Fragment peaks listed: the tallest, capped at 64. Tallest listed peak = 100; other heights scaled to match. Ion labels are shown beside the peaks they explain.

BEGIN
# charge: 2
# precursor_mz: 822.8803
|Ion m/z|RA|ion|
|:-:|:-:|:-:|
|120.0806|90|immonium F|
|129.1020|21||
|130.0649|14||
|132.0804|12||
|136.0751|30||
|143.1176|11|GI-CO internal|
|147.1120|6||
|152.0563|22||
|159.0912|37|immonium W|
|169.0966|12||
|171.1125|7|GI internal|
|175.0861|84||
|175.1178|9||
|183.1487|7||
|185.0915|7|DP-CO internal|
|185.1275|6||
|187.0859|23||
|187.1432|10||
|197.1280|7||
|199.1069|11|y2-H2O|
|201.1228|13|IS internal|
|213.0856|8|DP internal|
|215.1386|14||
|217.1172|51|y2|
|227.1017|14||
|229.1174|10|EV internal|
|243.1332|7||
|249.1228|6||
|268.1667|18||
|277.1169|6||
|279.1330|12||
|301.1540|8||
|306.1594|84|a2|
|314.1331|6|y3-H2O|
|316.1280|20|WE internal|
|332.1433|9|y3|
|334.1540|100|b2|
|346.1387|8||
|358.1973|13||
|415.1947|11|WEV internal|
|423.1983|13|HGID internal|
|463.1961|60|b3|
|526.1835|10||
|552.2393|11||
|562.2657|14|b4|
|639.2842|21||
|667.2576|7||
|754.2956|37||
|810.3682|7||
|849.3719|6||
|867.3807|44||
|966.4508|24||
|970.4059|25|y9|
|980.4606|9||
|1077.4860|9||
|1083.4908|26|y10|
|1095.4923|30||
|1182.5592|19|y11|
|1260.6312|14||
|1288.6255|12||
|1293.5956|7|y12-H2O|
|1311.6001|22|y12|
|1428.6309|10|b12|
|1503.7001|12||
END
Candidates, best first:
- FWEVISDEHGIDPT [0.90]
Molecular formula: C75H105N17O25 | Calculated monoisotopic mass: 1643.7468 Da | Backbone bonds with an ion: 6 of 13 | Observed mass: 1643.746 Da | Stretches of unproven order: F1-W2, S6-I11, P13-T14

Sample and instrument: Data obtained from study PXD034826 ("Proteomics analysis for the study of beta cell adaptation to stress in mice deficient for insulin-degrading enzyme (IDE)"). Sample source (organism): Mus musculus. Islets (~100 per mouse) lysed in RIPA, ethanol-precipitated, reduced/alkylated (TCEP/CAA), trypsin digested; nanoLC on 50 cm C18 column, 180 min gradient, Q Exactive Plus, top-10 data-dependent HCD, triplicate injections. Sample conditions: strain: NOD; material: pancreatic islets. The digesting enzyme was trypsin. The peak lists were processed by MaxQuant, which moves fragments of known charge to their 1+ m/z.